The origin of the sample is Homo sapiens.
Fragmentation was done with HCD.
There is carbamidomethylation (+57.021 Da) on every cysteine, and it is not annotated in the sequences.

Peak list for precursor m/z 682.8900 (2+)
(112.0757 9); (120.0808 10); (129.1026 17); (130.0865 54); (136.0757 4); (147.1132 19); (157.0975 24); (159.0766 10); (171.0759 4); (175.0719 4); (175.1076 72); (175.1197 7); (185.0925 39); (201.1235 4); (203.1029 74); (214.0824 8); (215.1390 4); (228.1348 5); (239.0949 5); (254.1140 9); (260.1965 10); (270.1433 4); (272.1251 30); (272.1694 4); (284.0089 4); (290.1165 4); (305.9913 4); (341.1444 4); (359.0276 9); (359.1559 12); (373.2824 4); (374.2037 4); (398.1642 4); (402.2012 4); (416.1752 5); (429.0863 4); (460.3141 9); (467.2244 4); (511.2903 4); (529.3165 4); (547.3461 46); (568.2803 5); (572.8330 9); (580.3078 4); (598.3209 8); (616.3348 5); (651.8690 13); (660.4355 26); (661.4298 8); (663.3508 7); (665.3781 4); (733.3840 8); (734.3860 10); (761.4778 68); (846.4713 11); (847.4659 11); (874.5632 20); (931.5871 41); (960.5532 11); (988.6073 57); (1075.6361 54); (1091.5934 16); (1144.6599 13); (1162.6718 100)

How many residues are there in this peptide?
Its length is 14 residues.

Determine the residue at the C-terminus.
Lysine (K).

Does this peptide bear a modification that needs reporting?
Modifications to report: none.

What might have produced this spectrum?
TTSSGGLTISSLLK
Est. probability: 0.99
Next best: none close

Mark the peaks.
  1162.6718 y_12
  203.1029 b_2
  175.1076 a_2
  761.4778 y_7
  988.6073 y_10
  130.0865 y_1-NH3
  1075.6361 y_11
  547.3461 y_5
  931.5871 y_9
  185.0925 b_2-H2O
  272.1251 b_3-H2O
  660.4355 y_6
  874.5632 y_8
  147.1132 y_1
  129.1026 y_1-H2O
  1144.6599 y_12-H2O
  359.1559 b_4-H2O
  260.1965 y_2
  460.3141 y_4
  572.8330 y_12-H2O²⁺
  228.1348 int GGL
  416.1752 b_5-H2O
  529.3165 y_11-H2O²⁺
  175.0719 int SS
  201.1235 int IS
  373.2824 y_3
  215.1390 int LT

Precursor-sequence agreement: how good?
m/z calculated: 682.8852. Resulting error: +7.0 ppm.

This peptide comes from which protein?
Vacuolar protein sorting-associated protein 53 homolog (VPS53, Q5VIR6), residues 521 to 534.

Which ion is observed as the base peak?
The signal at m/z 1162.6718 is annotated y_12: the last 12 residues (SSGGLTISSLLK), charge 1+.